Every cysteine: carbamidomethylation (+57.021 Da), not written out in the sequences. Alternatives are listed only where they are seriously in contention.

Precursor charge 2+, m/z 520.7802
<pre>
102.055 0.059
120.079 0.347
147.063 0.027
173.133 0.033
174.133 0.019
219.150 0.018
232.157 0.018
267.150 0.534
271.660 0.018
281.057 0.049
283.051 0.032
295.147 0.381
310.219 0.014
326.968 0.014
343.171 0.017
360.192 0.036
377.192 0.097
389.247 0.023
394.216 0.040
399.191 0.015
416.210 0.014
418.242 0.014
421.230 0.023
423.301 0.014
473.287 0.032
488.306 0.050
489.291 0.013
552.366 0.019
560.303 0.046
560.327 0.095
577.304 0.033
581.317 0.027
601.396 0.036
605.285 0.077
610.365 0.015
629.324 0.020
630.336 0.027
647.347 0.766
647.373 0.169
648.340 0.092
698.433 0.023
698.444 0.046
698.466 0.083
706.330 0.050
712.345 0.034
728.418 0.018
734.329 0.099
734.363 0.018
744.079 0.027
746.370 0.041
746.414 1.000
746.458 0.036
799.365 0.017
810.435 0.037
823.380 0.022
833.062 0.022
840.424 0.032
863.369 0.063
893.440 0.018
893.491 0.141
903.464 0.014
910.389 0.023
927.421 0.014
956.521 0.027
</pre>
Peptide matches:
  FFVSSLQGR: 99%
Mods: none | Molecular formula: C48H73N13O13 | Monoisotopic mass: 1039.5451 Da | Intensity explained: 65% | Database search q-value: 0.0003 | Observed mass: 1039.546 Da | Residues the ladder does not order: L6-R9
Identified fragments:
* 473.29 = y4+
* 560.33 = y5+
* 647.35 = y6+
* 746.41 = y7+
* 893.49 = y8+
* 295.15 = b2+
* 394.22 = b3+
* 343.17 = y3-NH3+
* 271.66 = y5-H2O++
* 630.34 = y6-NH3+
* 728.42 = y7-H2O+
* 267.15 = a2+
* 120.08 = immonium F

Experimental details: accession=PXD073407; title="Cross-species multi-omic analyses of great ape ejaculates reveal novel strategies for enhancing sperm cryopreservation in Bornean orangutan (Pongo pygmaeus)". Species in the dataset: Pan troglodytes and Pongo pygmaeus. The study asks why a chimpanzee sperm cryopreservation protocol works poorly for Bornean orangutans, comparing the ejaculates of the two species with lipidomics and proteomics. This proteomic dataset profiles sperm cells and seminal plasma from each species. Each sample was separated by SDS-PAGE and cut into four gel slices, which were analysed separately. Sample details: material: sperm cells. Proteins were digested with trypsin. MS used: Orbitrap Fusion.